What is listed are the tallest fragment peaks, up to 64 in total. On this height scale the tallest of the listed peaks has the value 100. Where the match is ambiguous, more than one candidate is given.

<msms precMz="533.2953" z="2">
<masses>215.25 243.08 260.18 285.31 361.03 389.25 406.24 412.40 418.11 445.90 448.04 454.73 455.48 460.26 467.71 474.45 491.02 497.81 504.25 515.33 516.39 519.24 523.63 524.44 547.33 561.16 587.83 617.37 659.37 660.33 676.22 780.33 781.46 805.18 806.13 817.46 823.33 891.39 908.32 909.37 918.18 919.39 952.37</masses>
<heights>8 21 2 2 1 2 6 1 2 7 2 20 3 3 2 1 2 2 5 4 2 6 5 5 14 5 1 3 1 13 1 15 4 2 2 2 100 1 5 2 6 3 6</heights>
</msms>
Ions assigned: 260.18 y2+ +LK, 389.25 y3+ +E, 460.26 y4+ +A, 547.33 y5+ +S, 660.33 y6+ +I, 823.33 y7+ +Y, 952.37 y8+ +E, 243.08 b2+ +IE, 406.24 b3+ +Y, 519.24 b4+ +I, 919.39 b8+
Top candidate: IEYISAELK (prob. 99%)
Modified residues: none; Elemental formula: C49H80N10O16; Intensity explained: 59%; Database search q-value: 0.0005; Precursor neutral mass: 1064.576 Da

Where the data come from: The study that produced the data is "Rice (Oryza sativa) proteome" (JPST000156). Sample from Oryza sativa. Sample details: material: undifferentiated cultured cells; extract: tryptic digest; fraction: SCX fraction 2. Proteolysis: trypsin. The instrument was LTQ Orbitrap. Fragment tolerance: 0.5 m/z.